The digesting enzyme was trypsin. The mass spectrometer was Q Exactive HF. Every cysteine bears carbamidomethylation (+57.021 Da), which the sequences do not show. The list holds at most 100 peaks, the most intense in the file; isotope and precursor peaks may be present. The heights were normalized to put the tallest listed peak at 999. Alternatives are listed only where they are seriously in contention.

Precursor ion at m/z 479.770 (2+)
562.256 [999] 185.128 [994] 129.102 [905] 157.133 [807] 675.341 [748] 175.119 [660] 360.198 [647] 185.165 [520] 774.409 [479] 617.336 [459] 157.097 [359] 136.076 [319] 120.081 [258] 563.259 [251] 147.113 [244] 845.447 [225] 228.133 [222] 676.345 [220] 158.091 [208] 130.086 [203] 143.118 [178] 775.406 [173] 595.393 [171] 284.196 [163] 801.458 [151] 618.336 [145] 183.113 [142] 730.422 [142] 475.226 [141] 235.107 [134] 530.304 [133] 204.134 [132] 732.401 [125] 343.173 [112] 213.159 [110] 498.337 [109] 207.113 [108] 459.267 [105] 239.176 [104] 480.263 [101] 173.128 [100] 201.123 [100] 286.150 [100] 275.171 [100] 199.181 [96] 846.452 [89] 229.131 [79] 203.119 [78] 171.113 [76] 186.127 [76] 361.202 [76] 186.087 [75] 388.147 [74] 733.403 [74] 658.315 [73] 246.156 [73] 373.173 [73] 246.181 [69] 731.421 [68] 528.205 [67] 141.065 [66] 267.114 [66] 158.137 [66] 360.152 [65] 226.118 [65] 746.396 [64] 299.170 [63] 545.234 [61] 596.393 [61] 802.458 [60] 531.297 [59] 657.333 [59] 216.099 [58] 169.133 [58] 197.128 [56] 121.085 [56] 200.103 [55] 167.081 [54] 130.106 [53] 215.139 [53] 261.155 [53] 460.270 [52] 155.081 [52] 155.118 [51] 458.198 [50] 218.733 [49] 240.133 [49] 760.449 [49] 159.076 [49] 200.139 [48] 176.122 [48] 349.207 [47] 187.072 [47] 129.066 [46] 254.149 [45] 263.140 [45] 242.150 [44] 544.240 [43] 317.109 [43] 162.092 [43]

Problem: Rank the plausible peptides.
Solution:
  LAVISDNAR [near certain, 99%]

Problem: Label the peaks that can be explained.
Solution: 143.118 [internal AV-CO], 157.133 [a2+], 158.091 [y1-NH3+], 158.137 [a2+ 13C], 171.113 [internal AV], 173.128 [internal IS-CO], 175.119 [y1+], 176.122 [y1+ 13C], 183.113 [internal IS-H2O], 185.128 [b2+], 185.165 [internal VI-CO], 186.087 [internal NA], 201.123 [internal IS], 213.159 [internal VI], 229.131 [y2-NH3+], 246.156 [y2+], 284.196 [b3+], 317.109 [internal SDN], 343.173 [y3-NH3+], 360.198 [y3+], 361.202 [y3+ 13C], 388.147 [internal SDNA], 458.198 [y4-NH3+], 475.226 [y4+], 545.234 [y5-NH3+], 562.256 [y5+], 563.259 [y5+ 13C], 657.333 [y6-H2O+], 658.315 [y6-NH3+], 675.341 [y6+], 676.345 [y6+ 13C], 774.409 [y7+], 775.406 [y7+ 13C], 845.447 [y8+], 846.452 [y8+ 13C]
Apparently also in the isolation window: GVALSAGVQR [z=2] - 157.097 [b2+], 228.133 [b3+], 459.267 [y4+], 530.304 [y5+], 617.336 [y6+], 730.422 [y7+], 801.458 [y8+]